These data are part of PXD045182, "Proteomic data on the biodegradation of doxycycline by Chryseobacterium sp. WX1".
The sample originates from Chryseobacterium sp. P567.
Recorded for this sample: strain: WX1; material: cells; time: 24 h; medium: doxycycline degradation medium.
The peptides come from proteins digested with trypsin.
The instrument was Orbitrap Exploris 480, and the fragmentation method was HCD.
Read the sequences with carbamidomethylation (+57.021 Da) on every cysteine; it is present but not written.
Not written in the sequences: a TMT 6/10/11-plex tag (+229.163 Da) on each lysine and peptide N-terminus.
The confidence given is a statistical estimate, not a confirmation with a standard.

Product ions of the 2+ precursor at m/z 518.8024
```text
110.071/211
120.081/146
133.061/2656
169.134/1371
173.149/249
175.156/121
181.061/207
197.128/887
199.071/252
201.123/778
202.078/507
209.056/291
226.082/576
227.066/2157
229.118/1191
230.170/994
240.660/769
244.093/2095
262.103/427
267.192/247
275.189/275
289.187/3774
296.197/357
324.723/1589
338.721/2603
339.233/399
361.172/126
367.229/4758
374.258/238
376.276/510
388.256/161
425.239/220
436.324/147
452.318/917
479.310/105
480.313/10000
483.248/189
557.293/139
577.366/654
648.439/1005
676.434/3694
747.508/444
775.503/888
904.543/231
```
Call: HIPVVEN [98%]
Modified residues: only the fixed ones | Elemental formula: C44[13C]4H78N11[15N]O13 | Matched intensity: 75% | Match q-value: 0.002 | Protein: CBS domain-containing protein (EU348_01205, A0A411DHM5) | Measured neutral mass: 1035.590 Da | Cleavage: one end was not made by the enzyme
Annotation:
```text
110.071/211 (imm H)
120.081/146 (?)
133.061/2656 (y1)
169.134/1371 (int PV-CO)
173.149/249 (?)
175.156/121 (?)
181.061/207 (?)
197.128/887 (int PV)
199.071/252 (?)
201.123/778 (int VE-CO)
202.078/507 (?)
209.056/291 (?)
226.082/576 (?)
227.066/2157 (?)
229.118/1191 (int VE)
230.170/994 (intact tag)
240.660/769 (?)
244.093/2095 (y2-H2O)
262.103/427 (y2)
267.192/247 (?)
275.189/275 (?)
289.187/3774 (?)
296.197/357 (int PVV)
324.723/1589 (?)
338.721/2603 (b4²⁺)
339.233/399 (a1)
361.172/126 (y3)
367.229/4758 (b1)
374.258/238 (?)
376.276/510 (?)
388.256/161 (b5²⁺)
425.239/220 (int PVVE)
436.324/147 (?)
452.318/917 (a2)
479.310/105 (?)
480.313/10000 (b2)
483.248/189 (?)
557.293/139 (y5)
577.366/654 (b3)
648.439/1005 (a4)
676.434/3694 (b4)
747.508/444 (a5)
775.503/888 (b5)
904.543/231 (b6)
```